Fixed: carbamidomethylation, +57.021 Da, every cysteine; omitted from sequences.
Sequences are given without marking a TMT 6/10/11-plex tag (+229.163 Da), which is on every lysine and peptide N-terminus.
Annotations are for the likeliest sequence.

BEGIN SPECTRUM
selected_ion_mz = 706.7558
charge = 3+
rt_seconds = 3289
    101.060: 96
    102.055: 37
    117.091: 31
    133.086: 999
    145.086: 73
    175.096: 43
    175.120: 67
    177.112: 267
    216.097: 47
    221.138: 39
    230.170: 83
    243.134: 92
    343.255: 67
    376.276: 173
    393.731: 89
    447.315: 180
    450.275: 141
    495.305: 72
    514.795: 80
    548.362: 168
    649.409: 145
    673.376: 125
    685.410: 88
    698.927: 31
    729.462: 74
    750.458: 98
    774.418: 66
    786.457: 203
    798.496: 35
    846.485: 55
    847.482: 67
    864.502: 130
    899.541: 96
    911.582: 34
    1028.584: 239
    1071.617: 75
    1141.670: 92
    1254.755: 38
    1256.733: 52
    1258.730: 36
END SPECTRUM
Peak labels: 376.276: y1, 447.315: y2, 548.362: y3, 649.409: y4, 750.458: y5, 864.502: y6, 673.376: b4, 786.457: b5, 899.541: b6, 1028.584: b7, 1141.670: b8, 1254.755: b9, 846.485: y6-H2O, 847.482: y6-NH3, 102.055: Imm-E, 230.170: cleaved tag
Suggested sequence: VSQEILELLNTTTAK - confident
Mods: only the fixed ones
Elemental formula: C88[13C]8H166N20[15N]2O30
From protein: mRNA m(6)A methyltransferase (Mettl3, Q4V8G6)
Species: Rattus norvegicus
Neutral mass: 2117.246 Da
Order not fixed by the main ion series: V1-E4

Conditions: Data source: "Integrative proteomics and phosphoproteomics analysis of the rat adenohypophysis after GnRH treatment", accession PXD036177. Derived from Rattus norvegicus. Experimental condition: material: adenohypophysis; multiplexed conditions: negative control and GnRH (gonadorelin) treated. The digestion used trypsin. Mass spectrometer: Q Exactive HF. Fragmentation method: HCD.